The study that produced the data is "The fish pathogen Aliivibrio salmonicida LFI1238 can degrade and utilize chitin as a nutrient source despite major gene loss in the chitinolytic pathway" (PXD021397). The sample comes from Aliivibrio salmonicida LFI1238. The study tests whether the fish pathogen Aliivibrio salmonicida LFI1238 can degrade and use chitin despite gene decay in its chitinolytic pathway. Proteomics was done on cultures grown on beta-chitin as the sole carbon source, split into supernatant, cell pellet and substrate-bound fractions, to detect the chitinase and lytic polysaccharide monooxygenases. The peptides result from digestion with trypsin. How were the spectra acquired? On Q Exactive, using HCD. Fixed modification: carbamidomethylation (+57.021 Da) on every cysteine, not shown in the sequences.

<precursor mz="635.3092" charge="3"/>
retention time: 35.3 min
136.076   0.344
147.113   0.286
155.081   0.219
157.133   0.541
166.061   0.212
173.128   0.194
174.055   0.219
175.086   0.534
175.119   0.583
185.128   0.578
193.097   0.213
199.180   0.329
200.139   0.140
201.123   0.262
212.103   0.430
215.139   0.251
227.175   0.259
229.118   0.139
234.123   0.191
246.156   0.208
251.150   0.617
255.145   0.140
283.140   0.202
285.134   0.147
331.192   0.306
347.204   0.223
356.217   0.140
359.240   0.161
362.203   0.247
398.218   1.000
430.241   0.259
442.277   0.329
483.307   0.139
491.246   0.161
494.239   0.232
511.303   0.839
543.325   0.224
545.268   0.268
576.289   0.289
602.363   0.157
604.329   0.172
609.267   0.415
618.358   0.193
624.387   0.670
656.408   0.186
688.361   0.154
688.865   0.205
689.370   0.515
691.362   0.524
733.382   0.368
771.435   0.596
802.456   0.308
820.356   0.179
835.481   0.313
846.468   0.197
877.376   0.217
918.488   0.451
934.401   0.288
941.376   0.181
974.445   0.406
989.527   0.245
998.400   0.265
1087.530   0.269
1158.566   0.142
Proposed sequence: IHFIIPGGAGGGW[+31.9898]DM[+15.9949]TAR (prob. 85%)
Modifications: dioxidation on W13 and oxidation on M15 | Formula: C84H126N24O25S | Calculated monoisotopic mass: 1902.9047 Da | Explained intensity: 38% | From protein: Exported protein (VSAL_I2192, B6EIK7)
What each peak is: 175.119 is y1 | 246.156 is y2 | 347.204 is y3 | 494.239 is y4 | 609.267 is y5 | 941.376 is y8 | 998.400 is y9 | 251.150 is b2 | 398.218 is b3 | 511.303 is b4 | 624.387 is b5 | 835.481 is b8 | 430.241 is y4-CH4SO | 545.268 is y5-CH4SO | 820.356 is y7-CH4SO | 877.376 is y8-CH4SO | 934.401 is y9-CH4SO | 483.307 is a4 | 212.103 is internal PGG | 283.140 is internal PGGA